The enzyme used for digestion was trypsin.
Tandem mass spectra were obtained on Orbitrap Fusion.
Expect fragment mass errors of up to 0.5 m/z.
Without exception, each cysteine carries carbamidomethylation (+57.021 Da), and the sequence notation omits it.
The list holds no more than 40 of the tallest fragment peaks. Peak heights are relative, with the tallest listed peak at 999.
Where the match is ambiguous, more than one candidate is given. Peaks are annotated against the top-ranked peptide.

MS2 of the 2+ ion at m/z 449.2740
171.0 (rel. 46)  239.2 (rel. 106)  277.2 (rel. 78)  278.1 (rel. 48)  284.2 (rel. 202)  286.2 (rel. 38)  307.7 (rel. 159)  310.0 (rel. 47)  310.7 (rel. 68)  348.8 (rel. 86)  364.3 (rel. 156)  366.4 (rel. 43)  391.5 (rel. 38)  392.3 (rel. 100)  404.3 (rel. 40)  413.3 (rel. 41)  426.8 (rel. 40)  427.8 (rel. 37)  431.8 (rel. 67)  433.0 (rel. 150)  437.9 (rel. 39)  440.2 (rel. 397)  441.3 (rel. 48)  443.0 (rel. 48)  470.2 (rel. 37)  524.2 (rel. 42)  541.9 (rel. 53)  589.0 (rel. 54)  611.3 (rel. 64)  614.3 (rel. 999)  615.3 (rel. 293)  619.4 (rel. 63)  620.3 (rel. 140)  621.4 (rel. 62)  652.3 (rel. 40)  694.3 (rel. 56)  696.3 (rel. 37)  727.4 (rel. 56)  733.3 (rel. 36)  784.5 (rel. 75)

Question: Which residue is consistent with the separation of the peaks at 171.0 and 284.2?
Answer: Measured gap 113.2 versus residue mass 113.1: a match to leucine or isoleucine (L/I).

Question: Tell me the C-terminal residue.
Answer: Lysine (K)

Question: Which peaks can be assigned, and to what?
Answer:
404.3,y4
614.3,y6 +PI
307.7,y6²⁺
727.4,y7 +L
364.3,y7²⁺
784.5,y8 +G
171.0,b2 +LG
284.2,b3 +L
694.3,b7
440.2,p-H2O²⁺
615.3,y6 isotope

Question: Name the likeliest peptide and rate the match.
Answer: LGLPIAEGK [0.99]